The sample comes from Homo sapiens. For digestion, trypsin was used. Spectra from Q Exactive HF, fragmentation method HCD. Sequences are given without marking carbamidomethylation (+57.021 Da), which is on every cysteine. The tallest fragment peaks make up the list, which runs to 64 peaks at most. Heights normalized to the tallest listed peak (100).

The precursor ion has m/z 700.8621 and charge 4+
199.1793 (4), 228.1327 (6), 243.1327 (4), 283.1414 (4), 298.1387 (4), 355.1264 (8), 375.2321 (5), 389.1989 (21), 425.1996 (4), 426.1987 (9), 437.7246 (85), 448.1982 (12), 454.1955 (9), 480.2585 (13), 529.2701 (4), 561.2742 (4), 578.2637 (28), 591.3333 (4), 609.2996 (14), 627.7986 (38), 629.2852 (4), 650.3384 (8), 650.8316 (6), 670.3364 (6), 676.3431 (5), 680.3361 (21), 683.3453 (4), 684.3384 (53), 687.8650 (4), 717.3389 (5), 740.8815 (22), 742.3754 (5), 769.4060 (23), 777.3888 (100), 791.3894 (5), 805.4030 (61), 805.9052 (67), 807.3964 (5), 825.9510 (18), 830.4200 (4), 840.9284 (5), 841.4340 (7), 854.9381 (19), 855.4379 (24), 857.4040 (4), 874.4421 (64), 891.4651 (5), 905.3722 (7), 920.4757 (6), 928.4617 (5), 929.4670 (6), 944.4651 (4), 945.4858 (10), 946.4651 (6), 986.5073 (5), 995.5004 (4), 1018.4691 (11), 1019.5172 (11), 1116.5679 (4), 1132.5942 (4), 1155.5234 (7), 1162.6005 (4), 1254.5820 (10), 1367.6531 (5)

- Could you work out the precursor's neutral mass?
  First m/z − 1.00728, then × 4: 2799.419 Da.

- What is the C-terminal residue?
  Arginine, written R.

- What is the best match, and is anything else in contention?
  {"YFHLNDDLHVLIEVFAPPAEAYAR": "99%"}

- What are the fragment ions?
  228.1327 is int LN | 243.1327 is int IE | 283.1414 is a2 | 298.1387 is int PAE | 389.1989 is y7^2 | 437.7246 is y8^2 | 448.1982 is b3 | 480.2585 is y4 | 578.2637 is b9^2 | 609.2996 is y5 | 627.7986 is b10^2 | 680.3361 is y6 | 684.3384 is b11^2 | 740.8815 is b12^2 | 777.3888 is y7 | 805.4030 is b13^2 | 805.9052 is b13^2 M+1 | 854.9381 is b14^2 | 855.4379 is b14^2 M+1 | 874.4421 is y8 | 905.3722 is b7 | 945.4858 is y9 | 1018.4691 is b8 | 1155.5234 is b9 | 1254.5820 is b10

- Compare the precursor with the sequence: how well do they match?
  m/z (calc) = 700.8578; error = +6.2 ppm.

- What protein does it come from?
  KH domain-containing, RNA-binding, signal transduction-associated protein 3 (KHDRBS3, O75525), residues 120 to 143.